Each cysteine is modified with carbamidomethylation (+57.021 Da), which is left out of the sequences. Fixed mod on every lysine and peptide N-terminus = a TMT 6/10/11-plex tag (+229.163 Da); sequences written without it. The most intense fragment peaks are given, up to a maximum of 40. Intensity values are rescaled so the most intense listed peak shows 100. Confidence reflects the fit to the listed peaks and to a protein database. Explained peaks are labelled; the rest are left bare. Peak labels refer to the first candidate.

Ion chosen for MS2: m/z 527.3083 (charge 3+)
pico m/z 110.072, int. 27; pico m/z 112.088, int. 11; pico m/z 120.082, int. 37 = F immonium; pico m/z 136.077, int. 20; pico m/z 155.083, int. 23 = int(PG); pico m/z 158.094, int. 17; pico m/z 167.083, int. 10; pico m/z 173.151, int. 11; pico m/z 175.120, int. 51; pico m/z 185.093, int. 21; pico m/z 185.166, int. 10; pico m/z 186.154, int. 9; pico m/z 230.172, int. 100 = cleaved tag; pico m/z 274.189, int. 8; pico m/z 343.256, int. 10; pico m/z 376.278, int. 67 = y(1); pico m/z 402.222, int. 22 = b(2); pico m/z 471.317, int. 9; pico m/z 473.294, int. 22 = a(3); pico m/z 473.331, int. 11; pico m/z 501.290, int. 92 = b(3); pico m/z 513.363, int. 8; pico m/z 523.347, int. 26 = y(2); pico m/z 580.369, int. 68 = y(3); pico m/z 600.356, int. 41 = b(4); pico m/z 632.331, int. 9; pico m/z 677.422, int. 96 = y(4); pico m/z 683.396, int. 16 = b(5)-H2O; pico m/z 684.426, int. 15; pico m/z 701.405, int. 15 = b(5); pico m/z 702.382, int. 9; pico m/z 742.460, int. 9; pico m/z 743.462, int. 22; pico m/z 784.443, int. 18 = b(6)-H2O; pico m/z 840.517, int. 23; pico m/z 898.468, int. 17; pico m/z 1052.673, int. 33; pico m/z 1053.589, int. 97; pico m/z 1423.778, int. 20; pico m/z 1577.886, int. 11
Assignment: DGVVTTTPGFK, probability 0.99
PTMs: only the fixed ones
Theoretical neutral mass: 1578.9023 Da
Mass error: +0.5 ppm
Matched intensity: 56%
Backbone bonds with an ion: 8 of 10
Protein match: 3-methylmercaptopropionyl-CoA dehydrogenase (H16_A0816, Q0KDF8)
Position in protein: 68-78
Taxon: Cupriavidus necator
Precursor neutral mass: 1578.903 Da
Order not fixed by the main ion series: D1-G2

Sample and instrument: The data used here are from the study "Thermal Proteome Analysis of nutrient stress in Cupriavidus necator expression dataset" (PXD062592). This sample is of Cupriavidus necator H16 origin. Experimental condition: strain: H16; material: cells. The protein sample was treated with trypsin for digestion. Note that the instrument was Q Exactive. The software merged each recognised isotope cluster into one peak at charge 1.